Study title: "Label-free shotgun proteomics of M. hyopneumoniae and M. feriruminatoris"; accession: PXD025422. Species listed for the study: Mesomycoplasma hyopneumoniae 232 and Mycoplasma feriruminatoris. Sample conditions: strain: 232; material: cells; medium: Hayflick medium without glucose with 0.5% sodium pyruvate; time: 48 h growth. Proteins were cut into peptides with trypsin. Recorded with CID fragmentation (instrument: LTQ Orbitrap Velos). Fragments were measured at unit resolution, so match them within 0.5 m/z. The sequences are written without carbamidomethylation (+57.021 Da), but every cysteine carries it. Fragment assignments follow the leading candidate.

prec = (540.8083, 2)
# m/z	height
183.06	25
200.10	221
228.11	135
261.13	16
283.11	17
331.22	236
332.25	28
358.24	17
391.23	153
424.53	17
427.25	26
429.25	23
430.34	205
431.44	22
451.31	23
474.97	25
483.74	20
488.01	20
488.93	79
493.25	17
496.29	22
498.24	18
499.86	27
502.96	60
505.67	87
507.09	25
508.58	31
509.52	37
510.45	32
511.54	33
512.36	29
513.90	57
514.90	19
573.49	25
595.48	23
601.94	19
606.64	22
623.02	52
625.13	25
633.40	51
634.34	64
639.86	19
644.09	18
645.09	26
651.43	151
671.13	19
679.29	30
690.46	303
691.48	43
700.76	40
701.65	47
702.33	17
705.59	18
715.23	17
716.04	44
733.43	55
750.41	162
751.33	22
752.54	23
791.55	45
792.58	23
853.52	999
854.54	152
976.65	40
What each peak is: 331.22: y3 +PSK | 430.34: y4 +V | 690.46: y6 +FL | 853.52: y7 +Y | 427.25: y7++ | 228.11: b2 +NI | 391.23: b3 +Y | 651.43: b5 +FL | 750.41: b6 +V | 633.40: b5-H2O | 634.34: b5-NH3 | 733.43: b6-NH3 | 200.10: a2 | 431.44: y4 M+1 | 691.48: y6 M+1 | 751.33: b6 M+1 | 854.54: y7 M+1
Candidate sequences: {"NIYFLVPSK": "99%"}
Molecular formula: C53H81N11O13; Calculated mass: 1079.6015 Da; Mass error: +0.5 ppm; Cleavages seen: 4 of 8; From protein: Glycerol-3-phosphate dehydrogenase (glpD, Q5ZZV1); Protein's organism: Mesomycoplasma hyopneumoniae; Neutral mass: 1079.602 Da; Residues whose order the peaks leave open: N1-I2, F4-L5, P7-K9